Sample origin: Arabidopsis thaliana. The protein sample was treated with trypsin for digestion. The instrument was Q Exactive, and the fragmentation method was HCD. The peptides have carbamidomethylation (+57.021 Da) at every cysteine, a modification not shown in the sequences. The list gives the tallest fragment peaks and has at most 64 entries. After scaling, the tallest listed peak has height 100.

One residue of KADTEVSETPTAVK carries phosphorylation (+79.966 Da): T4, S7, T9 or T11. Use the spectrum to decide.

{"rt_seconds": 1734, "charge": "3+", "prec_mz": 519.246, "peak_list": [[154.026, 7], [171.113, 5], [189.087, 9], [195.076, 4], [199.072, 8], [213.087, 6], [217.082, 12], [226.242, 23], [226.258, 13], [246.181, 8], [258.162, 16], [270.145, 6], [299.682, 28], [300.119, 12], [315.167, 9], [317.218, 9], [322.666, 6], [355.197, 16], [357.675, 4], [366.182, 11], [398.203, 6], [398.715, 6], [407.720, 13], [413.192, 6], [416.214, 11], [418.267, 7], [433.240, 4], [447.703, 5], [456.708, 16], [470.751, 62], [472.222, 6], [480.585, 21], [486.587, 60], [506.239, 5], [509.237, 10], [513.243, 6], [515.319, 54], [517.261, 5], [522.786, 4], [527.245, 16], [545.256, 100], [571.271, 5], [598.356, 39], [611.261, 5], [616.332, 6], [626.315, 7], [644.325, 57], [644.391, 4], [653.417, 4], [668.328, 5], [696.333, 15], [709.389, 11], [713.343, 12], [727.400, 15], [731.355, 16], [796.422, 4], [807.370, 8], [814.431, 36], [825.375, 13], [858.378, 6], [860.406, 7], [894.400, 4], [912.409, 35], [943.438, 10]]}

The modified residue is T9: KADTEVSET[Phospho]PTAVK. ion(s): y6 at 696.333, b7 at 731.355 and y7 at 825.375 | fits: T9 | does not fit: S7. The observation of y5 2+ at 258.162, y4 at 418.267 and y5 at 515.319 is consistent with T9 and inconsistent with T11. With the modification on T9 there is a fit to b5 at 545.256, b6 at 644.325 and y8 at 912.409; with it on T4 there is not.

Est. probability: 99%
Marked peaks: internal-AV (171.113), internal-DT-CO (189.087), internal-DT-H2O (199.072), internal-DT (217.082), y2 (246.181), y5 2+ (258.162), internal-PTA (270.145), y6-H3PO4 2+ (299.682), b3 (315.167), y3 (317.218), b6 2+ (322.666), b7 2+ (366.182), b4-H2O (398.203), y8-H3PO4 2+ (407.720), y7 2+ (413.192), b4 (416.214), y4 (418.267), y8-H2O 2+ (447.703), y8 2+ (456.708), b9-H3PO4 2+ (472.222), prec-H3PO4 3+ (486.587), y9 2+ (506.239), prec-H2O 3+ (513.243), y5 (515.319), a5 (517.261), b5-H2O (527.245), b5 (545.256), b11-H3PO4 2+ (571.271), y6-H3PO4 (598.356), b11-H2O 2+ (611.261), a6 (616.332), b6-H2O (626.315), b6 (644.325), y6 (696.333), b7-H2O (713.343), y7-H3PO4 (727.400), b7 (731.355), y7-H2O (807.370), y8-H3PO4 (814.431), y7 (825.375), b8 (860.406), y8-H2O (894.400), y8 (912.409), b9-H3PO4 (943.438)